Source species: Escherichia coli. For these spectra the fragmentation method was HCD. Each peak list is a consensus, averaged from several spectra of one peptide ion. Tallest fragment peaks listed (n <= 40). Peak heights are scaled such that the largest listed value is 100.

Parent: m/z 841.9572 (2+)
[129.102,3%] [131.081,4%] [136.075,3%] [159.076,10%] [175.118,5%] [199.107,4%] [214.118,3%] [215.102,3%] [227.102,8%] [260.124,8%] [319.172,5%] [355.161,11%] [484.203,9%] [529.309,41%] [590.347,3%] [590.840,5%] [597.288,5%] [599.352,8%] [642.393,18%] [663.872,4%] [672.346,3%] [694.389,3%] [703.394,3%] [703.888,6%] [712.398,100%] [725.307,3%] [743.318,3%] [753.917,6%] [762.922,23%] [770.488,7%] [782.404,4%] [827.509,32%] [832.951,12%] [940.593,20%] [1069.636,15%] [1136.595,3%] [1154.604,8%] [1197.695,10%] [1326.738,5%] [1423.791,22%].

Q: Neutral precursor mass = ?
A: Using (m/z − 1.00728) × 2, the mass is 1681.900 Da.

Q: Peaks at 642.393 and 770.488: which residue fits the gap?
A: With a residue mass of 128.095, lysine (K) matches the gap of 128.095.

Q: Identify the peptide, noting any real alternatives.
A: SATPEQELGKLPLGSR
Chance of being right: 0.99

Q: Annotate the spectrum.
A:
175.118 y1
319.172 y3
529.309 y5
642.393 y6
770.488 y7
827.509 y8
940.593 y9
1069.636 y10
1197.695 y11
599.352 y11(2+)
1326.738 y12
663.872 y12(2+)
1423.791 y13
712.398 y13(2+)
762.922 y14(2+)
159.076 b2
260.124 b3
743.318 b7
1154.604 b11
590.347 y11-H2O(2+)
590.840 y11-NH3(2+)
703.394 y13-H2O(2+)
703.888 y13-NH3(2+)
753.917 y14-H2O(2+)
725.307 b7-H2O
1136.595 b11-H2O
131.081 a2
832.951 parent-H2O(2+)
199.107 internal TP
227.102 internal PE
355.161 internal PEQ
484.203 internal PEQE
597.288 internal PEQEL

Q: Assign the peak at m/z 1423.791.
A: m/z 1423.791 is due to y13, that is, the last 13 residues (PEQELGKLPLGSR), charge 1+.

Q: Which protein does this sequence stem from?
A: Phosphoenolpyruvate carboxylase (ppc, P00864), residues 684 to 699.

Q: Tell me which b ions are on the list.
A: b2, b3, b7 and b11.

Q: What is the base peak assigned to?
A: The peak at m/z 712.398 is the ion y13(2+), which here means the last 13 residues (PEQELGKLPLGSR), charge 2+.